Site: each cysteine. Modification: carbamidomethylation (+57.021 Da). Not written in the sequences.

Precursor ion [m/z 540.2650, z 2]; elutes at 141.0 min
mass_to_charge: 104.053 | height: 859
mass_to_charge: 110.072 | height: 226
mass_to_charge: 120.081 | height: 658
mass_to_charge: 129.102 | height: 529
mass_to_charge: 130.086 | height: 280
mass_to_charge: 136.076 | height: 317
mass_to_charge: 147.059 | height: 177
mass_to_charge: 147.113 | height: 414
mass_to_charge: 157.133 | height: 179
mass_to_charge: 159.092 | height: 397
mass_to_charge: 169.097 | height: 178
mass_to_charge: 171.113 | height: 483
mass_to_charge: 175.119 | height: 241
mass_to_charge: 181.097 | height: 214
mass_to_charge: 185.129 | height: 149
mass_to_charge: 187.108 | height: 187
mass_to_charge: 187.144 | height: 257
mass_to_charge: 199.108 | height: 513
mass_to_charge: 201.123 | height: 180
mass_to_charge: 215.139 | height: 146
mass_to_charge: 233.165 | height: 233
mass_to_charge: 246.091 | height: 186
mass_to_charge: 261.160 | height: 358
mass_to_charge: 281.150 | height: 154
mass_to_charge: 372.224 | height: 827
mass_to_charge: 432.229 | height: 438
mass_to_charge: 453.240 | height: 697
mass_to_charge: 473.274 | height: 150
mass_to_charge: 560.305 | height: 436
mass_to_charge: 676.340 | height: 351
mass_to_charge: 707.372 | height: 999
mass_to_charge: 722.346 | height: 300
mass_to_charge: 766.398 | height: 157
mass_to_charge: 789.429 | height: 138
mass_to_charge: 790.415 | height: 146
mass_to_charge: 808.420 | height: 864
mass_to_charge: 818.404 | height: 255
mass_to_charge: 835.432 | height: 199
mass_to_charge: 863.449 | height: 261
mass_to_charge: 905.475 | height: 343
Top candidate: (carb)-MPTFSTPGAK - firm
Modified residues: carbamylation on the N-terminus | Formula: C47H74N12O15S | From protein: Neuroblast differentiation-associated protein AHNAK (AHNAK, Q09666) | Location: 633-642 | Neutral mass: 1078.515 Da | Order not shown by the fragments: P7-A9
Peak annotations: 707.372 (y(7)), 808.420 (y(8)), 104.053 (Imm-M), 372.224 (y(4)), 453.240 (y(9)(2+)), 120.081 (Imm-F), 129.102 (y(1)-18), 199.108 (PT internal), 171.113 (PT-28 internal), 560.305 (y(6)), 147.113 (y(1)), 905.475 (y(9)), 130.086 (y(1)-17), 181.097 (PT-18 internal), 201.123 (y(2)-17), 147.059 (a(1)), 473.274 (y(5)), 790.415 (y(8)-18)

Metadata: organism=Homo sapiens. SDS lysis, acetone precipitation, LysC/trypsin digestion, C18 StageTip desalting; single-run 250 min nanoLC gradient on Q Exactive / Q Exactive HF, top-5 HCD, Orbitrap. The digest was prepared with trypsin. MS2 fragmentation method: HCD.